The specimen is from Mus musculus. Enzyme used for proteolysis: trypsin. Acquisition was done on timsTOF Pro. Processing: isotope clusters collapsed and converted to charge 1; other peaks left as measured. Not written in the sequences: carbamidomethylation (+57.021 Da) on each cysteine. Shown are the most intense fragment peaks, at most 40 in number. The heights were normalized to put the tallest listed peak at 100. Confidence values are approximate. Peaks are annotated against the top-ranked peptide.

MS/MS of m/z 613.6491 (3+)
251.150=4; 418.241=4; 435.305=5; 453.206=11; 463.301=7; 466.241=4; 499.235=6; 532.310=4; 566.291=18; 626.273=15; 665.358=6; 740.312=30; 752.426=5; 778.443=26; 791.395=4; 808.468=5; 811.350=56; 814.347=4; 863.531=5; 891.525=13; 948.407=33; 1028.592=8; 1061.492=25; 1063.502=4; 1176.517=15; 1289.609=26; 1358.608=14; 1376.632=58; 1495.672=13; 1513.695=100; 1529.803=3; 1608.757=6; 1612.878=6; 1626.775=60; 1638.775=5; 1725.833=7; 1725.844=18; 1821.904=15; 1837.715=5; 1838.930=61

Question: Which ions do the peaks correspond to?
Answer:
- 1513.695: y12
- 1838.930: parent
- 1626.775: y13
- 1376.632: y11
- 811.350: y6
- 948.407: y7
- 740.312: y5
- 1289.609: y10
- 778.443: b7
- 1061.492: y8
- 1725.844: y14
- 1176.517: y9
- 626.273: y4
- 891.525: b8
- 1495.672: y12-H2O
- 453.206: int. HSLD
- 1028.592: b9
- 463.301: b4
- 1608.757: y13-H2O
- 435.305: a4
- 863.531: a8
- 251.150: int. LH
- 466.241: y3

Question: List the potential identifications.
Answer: IVLHSLDLHANCYQR
Match confidence: 0.99
Lower-ranked matches: none in contention

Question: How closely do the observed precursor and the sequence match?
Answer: -0.1 ppm, based on a calculated m/z of 613.6492.

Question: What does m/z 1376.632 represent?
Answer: Identity of m/z 1376.632: y11 - the last 11 residues (SLDLHANCYQR), charge 1+.

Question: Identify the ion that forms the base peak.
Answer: The ion observed at m/z 1513.695 is y12. It represents the last 12 residues (HSLDLHANCYQR), charge 1+.